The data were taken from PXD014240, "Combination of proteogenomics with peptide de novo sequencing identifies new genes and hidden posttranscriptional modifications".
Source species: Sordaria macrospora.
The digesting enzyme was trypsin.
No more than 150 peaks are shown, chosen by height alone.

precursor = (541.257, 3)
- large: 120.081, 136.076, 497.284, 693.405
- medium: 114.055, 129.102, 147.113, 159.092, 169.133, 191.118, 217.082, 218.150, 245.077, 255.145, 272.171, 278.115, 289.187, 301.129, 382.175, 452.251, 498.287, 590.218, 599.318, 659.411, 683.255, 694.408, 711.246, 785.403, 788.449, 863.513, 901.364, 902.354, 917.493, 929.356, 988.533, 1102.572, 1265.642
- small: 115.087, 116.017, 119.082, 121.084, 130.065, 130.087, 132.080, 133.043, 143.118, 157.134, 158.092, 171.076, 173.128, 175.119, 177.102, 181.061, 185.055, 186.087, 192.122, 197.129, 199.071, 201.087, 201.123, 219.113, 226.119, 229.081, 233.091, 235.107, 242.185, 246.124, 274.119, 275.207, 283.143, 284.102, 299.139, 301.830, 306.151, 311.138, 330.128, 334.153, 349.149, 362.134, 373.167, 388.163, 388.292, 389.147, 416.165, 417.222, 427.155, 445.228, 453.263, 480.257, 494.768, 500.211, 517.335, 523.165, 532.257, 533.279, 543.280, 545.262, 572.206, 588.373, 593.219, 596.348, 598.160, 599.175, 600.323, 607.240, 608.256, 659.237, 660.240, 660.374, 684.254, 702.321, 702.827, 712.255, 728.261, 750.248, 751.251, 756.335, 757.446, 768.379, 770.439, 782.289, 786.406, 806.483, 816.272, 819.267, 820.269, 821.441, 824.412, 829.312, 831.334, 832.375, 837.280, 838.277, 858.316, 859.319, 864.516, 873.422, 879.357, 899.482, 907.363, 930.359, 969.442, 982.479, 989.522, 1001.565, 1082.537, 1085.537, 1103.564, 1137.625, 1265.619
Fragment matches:
175.12,y1
272.17,y2
497.28,y4
596.35,y5
693.41,y6
806.48,y7
863.51,y8
1137.63,y10
702.32,y12++
219.11,b2
816.27,b7
929.36,b8
158.09,y1-NH3
255.15,y2-NH3
480.26,y4-NH3
191.12,a2
901.36,a8
445.23,internal HHGI
120.08,Imm-F
121.08,Imm-F iso1
192.12,a2 iso1
498.29,y4 iso1
694.41,y6 iso1
864.52,y8 iso1
930.36,b8 iso1
Peptide matches:
* AFC[Trioxidation]DHHGIPVPQPR (85%)
Modifications: trioxidation on C3; Theoretical neutral mass: 1620.7467 Da; Bond coverage: 9 of 13; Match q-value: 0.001; Protein: MSC1 protein (SMACR_07332, A0A8S8ZCX6); Organism: Sordaria macrospora; Precursor neutral mass: 1620.749 Da; Order not shown by the fragments: A1-F2, C3-D4, P11-Q12